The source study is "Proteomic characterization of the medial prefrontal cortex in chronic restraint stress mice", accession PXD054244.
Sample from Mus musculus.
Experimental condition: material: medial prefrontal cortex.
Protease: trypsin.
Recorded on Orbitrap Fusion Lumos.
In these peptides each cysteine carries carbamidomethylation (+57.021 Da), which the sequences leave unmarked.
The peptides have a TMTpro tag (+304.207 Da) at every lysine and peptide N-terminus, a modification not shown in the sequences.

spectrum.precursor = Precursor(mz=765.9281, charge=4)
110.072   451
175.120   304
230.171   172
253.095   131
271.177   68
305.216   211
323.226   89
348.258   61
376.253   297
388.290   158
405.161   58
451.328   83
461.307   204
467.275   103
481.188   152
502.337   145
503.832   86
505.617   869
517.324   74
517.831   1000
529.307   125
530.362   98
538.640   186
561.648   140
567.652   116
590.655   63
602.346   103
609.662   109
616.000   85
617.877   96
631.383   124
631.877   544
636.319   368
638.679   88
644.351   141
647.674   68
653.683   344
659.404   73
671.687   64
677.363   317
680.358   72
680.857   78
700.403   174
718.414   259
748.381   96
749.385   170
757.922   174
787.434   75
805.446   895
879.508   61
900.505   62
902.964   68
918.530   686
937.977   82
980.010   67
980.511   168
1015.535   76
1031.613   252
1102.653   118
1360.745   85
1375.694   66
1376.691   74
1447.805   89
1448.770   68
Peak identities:
175.12 → y1 +R
502.34 → y4 +TIL
631.38 → y5 +E
718.41 → y6 +S
805.45 → y7 +S
918.53 → y8 +L
1031.61 → y9 +L
1102.65 → y10 +A
1360.75 → y13 +SGN
376.25 → b1 +A
602.35 → b3 +PE
517.83 → b4++ +K
631.88 → b6++ +PM
700.40 → b7++ +H
467.28 → b7+++
757.92 → b8++ +D
505.62 → b8+++
538.64 → b9+++ +V
567.65 → b10+++ +S
653.68 → b13+++ +SGN
1015.54 → b14++ +A
677.36 → b14+++
271.18 → y2-NH3
787.43 → y7-H2O
348.26 → a1
253.10 → internal-HD
405.16 → internal-SSET
481.19 → internal-PMHD
530.36 → internal-KP
659.40 → internal-PEK
110.07 → immonium H
305.22 → tag ion
Interpretation: APEKPMHDVSSGNALLSSETILR 99%
Elemental formula: C120[13C]14H224N32[15N]4O42S
Monoisotopic mass: 3059.6571 Da
Precursor error: +8.6 ppm
Explained intensity: 71%
Backbone bonds with an ion: 16 of 22
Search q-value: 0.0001
Protein: SH3 domain-containing kinase-binding protein 1 (Sh3kbp1, Q8R550)
Protein positions: 69-91
Observed mass: 3059.683 Da
Order taken from the database: P2-E3, P5-M6, S11-N13, T20-L22